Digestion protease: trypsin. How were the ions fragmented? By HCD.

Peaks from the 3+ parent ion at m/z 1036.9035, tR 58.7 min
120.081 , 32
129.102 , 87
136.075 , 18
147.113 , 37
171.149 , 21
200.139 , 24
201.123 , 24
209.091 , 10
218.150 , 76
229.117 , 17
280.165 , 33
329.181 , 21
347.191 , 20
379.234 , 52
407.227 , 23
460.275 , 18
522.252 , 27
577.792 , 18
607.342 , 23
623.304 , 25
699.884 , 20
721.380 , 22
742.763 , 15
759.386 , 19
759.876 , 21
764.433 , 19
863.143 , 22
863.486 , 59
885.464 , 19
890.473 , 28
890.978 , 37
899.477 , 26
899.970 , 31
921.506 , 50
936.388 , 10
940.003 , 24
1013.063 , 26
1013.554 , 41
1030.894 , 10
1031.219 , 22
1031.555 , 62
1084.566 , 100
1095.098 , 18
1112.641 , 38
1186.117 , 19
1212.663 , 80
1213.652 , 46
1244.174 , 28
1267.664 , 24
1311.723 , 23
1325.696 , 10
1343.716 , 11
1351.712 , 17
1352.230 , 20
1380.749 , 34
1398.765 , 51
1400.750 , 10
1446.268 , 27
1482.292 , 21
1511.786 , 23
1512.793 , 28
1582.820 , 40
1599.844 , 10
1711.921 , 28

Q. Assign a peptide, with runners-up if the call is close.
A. [Gln->pyro-Glu]-QPVVDTFDIRILMAKSVKYTVNFLEAK
Probability correct: 99%

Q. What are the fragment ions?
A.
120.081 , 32 imm F
129.102 , 87 y1-H2O
136.075 , 18 imm Y
147.113 , 37 y1
171.149 , 21 n/a
200.139 , 24 y2-H2O
201.123 , 24 y2-NH3
209.091 , 10 b2
218.150 , 76 y2
229.117 , 17 internal-DI
280.165 , 33 a3
329.181 , 21 y3-H2O
347.191 , 20 y3
379.234 , 52 a4
407.227 , 23 b4
460.275 , 18 y4
522.252 , 27 b5
577.792 , 18 b10^2+
607.342 , 23 y5
623.304 , 25 b6
699.884 , 20 y12^2+
721.380 , 22 y6
742.763 , 15 n/a
759.386 , 19 n/a
759.876 , 21 n/a
764.433 , 19 n/a
863.143 , 22 n/a
863.486 , 59 n/a
885.464 , 19 n/a
890.473 , 28 b16-H2O^2+
890.978 , 37 b16-NH3^2+
899.477 , 26 b16^2+
899.970 , 31 n/a
921.506 , 50 y8
936.388 , 10 n/a
940.003 , 24 b17-H2O^2+
1013.063 , 26 b18^2+
1013.554 , 41 n/a
1030.894 , 10 prec-H2O^3+
1031.219 , 22 prec-NH3^3+
1031.555 , 62 prec-NH3^3+ isotope
1084.566 , 100 y9
1095.098 , 18 n/a
1112.641 , 38 y19^2+
1186.117 , 19 b21-NH3^2+
1212.663 , 80 y10
1213.652 , 46 n/a
1244.174 , 28 n/a
1267.664 , 24 b11
1311.723 , 23 y11
1325.696 , 10 n/a
1343.716 , 11 n/a
1351.712 , 17 y23^2+
1352.230 , 20 n/a
1380.749 , 34 b12
1398.765 , 51 y12
1400.750 , 10 n/a
1446.268 , 27 b25^2+
1482.292 , 21 n/a
1511.786 , 23 b13
1512.793 , 28 b13 isotope
1582.820 , 40 b14
1599.844 , 10 n/a
1711.921 , 28 y15-NH3

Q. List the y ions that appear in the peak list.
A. y1, y2, y3, y4, y5, y6, y8, y9, y10, y11, y12, y19 and y23.

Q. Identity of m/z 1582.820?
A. The peak at m/z 1582.820 is assigned to b14, which represents the first 14 residues (QPVVDTFDIRILMA), charge 1+.

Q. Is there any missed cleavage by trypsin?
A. It contains 3, located after R10, K15 and K18.

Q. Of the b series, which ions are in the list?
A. b2, b4, b5, b6, b10, b11, b12, b13, b14, b16, b18 and b25.